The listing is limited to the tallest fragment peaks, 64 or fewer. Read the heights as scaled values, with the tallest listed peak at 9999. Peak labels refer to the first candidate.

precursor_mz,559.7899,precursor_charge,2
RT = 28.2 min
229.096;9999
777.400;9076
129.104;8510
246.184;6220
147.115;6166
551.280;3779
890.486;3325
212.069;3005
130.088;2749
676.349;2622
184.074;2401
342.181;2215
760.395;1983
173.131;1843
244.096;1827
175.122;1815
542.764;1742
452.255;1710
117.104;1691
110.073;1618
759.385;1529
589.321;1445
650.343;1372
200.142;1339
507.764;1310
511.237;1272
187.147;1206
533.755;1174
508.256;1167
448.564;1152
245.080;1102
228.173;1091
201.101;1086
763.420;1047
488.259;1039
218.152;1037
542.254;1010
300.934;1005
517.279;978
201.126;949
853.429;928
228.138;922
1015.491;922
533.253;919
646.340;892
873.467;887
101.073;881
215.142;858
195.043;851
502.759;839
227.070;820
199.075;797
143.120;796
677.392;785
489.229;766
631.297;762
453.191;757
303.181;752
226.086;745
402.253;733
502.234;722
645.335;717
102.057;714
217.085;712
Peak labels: 147.115 y1, 218.152 y2, 452.255 y4, 589.321 y5, 676.349 y6, 777.400 y7, 890.486 y8, 229.096 b2, 342.181 b3, 129.104 y1-H2O, 130.088 y1-NH3, 200.142 y2-H2O, 201.126 y2-NH3, 759.385 y7-H2O, 873.467 y8-NH3, 212.069 b2-NH3, 201.101 a2, 551.280 precursor-NH3²⁺, 187.147 int(IT-CO), 215.142 int(IT), 228.138 int(NI), 110.073 immonium H
Peptide call: NNITSHSFAK (0.99)
Chemical formula: C48H75N15O16
Calculated monoisotopic mass: 1117.5516 Da
Precursor mass error: +12.2 ppm
Explained intensity: 56%
Bond coverage: 7 of 9
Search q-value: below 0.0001
Order not fixed by the main ion series: S7-F8

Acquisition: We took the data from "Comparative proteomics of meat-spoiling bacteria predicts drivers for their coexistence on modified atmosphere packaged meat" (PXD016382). Experimental condition: material: bacterial cells; medium: meat simulation medium; time: exponential growth phase. enzyme=trypsin. Spectra from Q Exactive HF-X, fragmentation method HCD.